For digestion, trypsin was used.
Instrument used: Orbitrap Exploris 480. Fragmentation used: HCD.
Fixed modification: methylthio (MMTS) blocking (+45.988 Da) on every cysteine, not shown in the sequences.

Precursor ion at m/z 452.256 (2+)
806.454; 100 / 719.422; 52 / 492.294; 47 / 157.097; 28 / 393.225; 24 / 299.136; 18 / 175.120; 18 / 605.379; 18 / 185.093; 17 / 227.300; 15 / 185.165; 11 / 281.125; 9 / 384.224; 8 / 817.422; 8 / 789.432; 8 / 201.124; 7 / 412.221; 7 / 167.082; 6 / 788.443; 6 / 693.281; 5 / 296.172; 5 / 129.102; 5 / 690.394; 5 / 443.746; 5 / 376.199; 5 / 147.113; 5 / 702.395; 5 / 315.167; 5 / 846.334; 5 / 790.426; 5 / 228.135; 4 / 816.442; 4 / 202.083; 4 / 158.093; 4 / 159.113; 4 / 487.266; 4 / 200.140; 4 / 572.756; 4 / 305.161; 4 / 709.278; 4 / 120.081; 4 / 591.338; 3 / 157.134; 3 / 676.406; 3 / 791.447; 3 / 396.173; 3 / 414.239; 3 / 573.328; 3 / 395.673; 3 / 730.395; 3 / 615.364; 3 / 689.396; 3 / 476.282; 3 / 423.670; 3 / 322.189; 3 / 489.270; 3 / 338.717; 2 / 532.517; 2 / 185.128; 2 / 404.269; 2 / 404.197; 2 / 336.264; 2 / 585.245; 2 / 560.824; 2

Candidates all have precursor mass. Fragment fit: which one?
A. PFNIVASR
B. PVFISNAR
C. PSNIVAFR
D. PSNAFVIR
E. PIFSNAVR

Answer C: PSNIVAFR. Matched b and y ions stand at 2 for A, 2 for B, 10 for C, 6 for D and 2 for E.

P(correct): 0.99
Assignments:
ion	m/z
immonium F	120.081
a2	157.097
y1-NH3	158.093
b2-H2O	167.082
y1	175.120
b2	185.093
int(NI-CO)	200.140
int(SN)	202.083
int(NI)	228.135
b3-H2O	281.125
b3	299.136
y2-NH3	305.161
int(SNI)	315.167
y2	322.189
y3-NH3	376.199
a4	384.224
y3	393.225
b4	412.221
int(SNIV)	414.239
prec-NH3++	443.746
y4	492.294
y5	605.379
y6-NH3	702.395
y6	719.422
y7-H2O	788.443
y7-NH3	789.432
y7	806.454